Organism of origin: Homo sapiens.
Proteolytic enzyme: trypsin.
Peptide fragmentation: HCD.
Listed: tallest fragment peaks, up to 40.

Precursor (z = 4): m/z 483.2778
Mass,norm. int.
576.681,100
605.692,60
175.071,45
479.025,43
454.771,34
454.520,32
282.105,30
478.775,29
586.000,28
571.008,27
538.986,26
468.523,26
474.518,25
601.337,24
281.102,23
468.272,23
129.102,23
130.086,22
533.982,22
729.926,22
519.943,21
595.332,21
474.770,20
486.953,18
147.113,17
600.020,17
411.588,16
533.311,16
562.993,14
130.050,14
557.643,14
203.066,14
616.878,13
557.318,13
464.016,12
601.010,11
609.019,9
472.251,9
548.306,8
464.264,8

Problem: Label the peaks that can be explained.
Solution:
- 147.113: y1
- 616.878: y10(2+)
- 411.588: y10(3+)
- 729.926: y12(2+)
- 486.953: y12(3+)
- 538.986: y13(3+)
- 576.681: y14(3+)
- 605.692: y15(3+)
- 454.520: y15(4+)
- 203.066: b2
- 472.251: b4
- 519.943: b13(3+)
- 557.643: b14(3+)
- 595.332: b15(3+)
- 129.102: y1-H2O
- 130.086: y1-NH3
- 175.071: a2
- 478.775: parent-H2O(4+)
- 479.025: parent-NH3(4+)
- 454.771: y15(4+) M+1

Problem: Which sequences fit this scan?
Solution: DSLRPEAARYLERLIK
ID confidence: 0.99
Lower-ranked matches: none close